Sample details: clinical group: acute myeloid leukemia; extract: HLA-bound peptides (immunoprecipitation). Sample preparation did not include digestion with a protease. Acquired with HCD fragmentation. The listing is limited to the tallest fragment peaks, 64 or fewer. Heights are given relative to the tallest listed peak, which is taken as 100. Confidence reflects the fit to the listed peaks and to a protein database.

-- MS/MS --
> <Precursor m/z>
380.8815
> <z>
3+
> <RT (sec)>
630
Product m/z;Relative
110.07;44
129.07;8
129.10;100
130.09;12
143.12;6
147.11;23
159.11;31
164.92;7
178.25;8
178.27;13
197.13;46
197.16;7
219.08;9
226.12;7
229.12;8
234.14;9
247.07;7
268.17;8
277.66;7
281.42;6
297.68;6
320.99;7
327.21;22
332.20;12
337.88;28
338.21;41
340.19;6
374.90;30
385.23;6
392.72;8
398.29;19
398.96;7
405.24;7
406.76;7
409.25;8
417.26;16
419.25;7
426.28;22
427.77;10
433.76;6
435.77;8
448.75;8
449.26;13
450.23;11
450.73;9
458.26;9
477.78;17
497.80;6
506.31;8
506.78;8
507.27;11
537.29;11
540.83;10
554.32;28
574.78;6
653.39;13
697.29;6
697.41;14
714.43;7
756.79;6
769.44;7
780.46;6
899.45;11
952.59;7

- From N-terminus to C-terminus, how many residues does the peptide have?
  9 amino acid residues.

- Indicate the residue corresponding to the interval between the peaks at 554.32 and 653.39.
  gap=99.07; residue=valine (V); residue mass=99.07

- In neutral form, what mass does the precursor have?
  1139.623 Da, calculated as (m/z − 1.00728) × 3.

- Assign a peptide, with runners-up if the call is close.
  KIDMVHRNK (prob. 99%)

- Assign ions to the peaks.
  m/z 110.07: imm(H)
m/z 129.10: y1-H2O+
m/z 130.09: y1-NH3+
m/z 147.11: y1+
m/z 277.66: y4++
m/z 340.19: b3-NH3+
m/z 392.72: y6++
m/z 417.26: y3+
m/z 450.23: y7++
m/z 506.78: y8++
m/z 537.29: y4-NH3+
m/z 554.32: y4+
m/z 653.39: y5+
m/z 899.45: y7+

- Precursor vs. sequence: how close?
  Calculated m/z 380.8817 implies an error of -0.6 ppm.

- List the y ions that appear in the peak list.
  y1, y3, y4, y5, y6, y7 and y8.

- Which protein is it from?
  FGFR1 oncogene partner 2 (FGFR1OP2, Q9NVK5), residues 132 to 140.